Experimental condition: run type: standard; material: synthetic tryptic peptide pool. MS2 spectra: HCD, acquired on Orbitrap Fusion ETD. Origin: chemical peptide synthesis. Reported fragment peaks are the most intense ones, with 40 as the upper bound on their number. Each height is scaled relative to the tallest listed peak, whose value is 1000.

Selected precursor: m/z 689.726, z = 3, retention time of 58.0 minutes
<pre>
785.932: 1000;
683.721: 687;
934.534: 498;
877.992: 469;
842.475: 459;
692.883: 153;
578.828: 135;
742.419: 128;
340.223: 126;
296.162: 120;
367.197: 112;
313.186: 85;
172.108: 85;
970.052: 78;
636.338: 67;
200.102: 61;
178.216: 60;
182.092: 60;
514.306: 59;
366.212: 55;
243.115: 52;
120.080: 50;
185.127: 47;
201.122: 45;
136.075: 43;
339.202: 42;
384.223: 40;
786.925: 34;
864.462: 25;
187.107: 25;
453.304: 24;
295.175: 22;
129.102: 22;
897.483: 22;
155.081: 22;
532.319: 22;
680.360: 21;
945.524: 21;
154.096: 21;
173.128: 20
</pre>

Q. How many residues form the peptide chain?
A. Peptide length = 18 residues.

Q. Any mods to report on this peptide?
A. No modifications to list.

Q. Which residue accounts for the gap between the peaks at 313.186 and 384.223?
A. The gap comes to 71.037. The residue that fits is alanine (A), residue mass 71.037.

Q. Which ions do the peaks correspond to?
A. 532.319 y(4), 514.306 y(8)++, 578.828 y(9)++ +E, 636.338 y(10)++ +D, 692.883 y(11)++ +L, 742.419 y(12)++ +V, 785.932 y(13)++ +S, 842.475 y(14)++ +I, 877.992 y(15)++ +A, 934.534 y(16)++ +L, 970.052 y(17)++ +A, 200.102 b(2) +QA, 313.186 b(3) +L, 384.223 b(4) +A, 182.092 b(2)-H2O, 295.175 b(3)-H2O, 296.162 b(3)-NH3, 366.212 b(4)-H2O, 367.197 b(4)-NH3, 172.108 a(2), 683.721 precursor-H2O+++, 173.128 internal IS-CO, 185.127 internal AL, 187.107 internal SV, 201.122 internal IS, 120.080 immonium F

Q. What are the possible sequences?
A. QALAISVLDELPRELFPR (99%)

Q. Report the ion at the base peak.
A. mz=785.932; ion=y(13)++; description=the last 13 residues (SVLDELPRELFPR), charge 2+

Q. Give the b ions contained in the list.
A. b2, b3 and b4.